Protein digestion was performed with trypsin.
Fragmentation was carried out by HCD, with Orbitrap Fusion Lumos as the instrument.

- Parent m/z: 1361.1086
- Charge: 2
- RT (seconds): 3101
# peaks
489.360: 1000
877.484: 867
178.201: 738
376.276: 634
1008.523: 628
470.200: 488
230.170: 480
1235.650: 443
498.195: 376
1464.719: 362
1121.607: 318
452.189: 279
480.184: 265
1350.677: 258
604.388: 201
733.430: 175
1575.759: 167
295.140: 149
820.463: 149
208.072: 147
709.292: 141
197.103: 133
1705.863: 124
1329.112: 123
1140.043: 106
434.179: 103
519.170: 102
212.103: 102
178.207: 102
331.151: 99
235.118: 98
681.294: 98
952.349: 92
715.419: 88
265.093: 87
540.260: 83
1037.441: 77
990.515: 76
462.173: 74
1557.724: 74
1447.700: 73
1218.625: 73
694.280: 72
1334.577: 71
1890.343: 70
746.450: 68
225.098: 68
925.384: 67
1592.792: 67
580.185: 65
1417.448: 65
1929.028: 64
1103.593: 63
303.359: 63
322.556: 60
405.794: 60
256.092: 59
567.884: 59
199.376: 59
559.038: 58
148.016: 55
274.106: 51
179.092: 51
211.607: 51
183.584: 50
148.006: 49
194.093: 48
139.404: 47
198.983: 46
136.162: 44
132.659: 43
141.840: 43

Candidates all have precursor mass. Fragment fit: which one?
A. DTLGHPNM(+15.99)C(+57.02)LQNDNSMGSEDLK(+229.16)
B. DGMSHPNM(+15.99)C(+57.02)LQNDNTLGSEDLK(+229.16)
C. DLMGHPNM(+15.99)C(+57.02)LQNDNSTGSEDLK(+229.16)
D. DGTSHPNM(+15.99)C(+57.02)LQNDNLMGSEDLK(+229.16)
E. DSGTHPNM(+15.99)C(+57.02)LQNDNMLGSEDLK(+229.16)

D; DGTSHPNM(+15.99)C(+57.02)LQNDNLMGSEDLK(+229.16). A count of matched b and y ions gives 7 for A, 6 for B, 6 for C, 16 for D and 14 for E.

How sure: 99%
Peak annotations: 197.103 is SH-CO internal, 212.103 is PN internal, 225.098 is SH internal, 230.170 is intact tag, 235.118 is HP internal, 256.092 is b3-H2O+, 274.106 is b3+, 376.276 is y1+, 470.200 is a5+, 480.184 is b5-H2O+, 489.360 is y2+, 498.195 is b5+, 519.170 is PNM(+15.99)C(+57.02) internal, 604.388 is y3+, 681.294 is a7+, 709.292 is b7+, 715.419 is y4-H2O+, 733.430 is y4+, 820.463 is y5+, 877.484 is y6+, 990.515 is y7-H2O+, 1008.523 is y7+, 1103.593 is y8-H2O+, 1121.607 is y8+, 1218.625 is y9-NH3+, 1235.650 is y9+, 1329.112 is parent-CH4SO++, 1350.677 is y10+, 1447.700 is y11-NH3+, 1464.719 is y11+, 1575.759 is y12-NH3+, 1592.792 is y12+, 1705.863 is y13+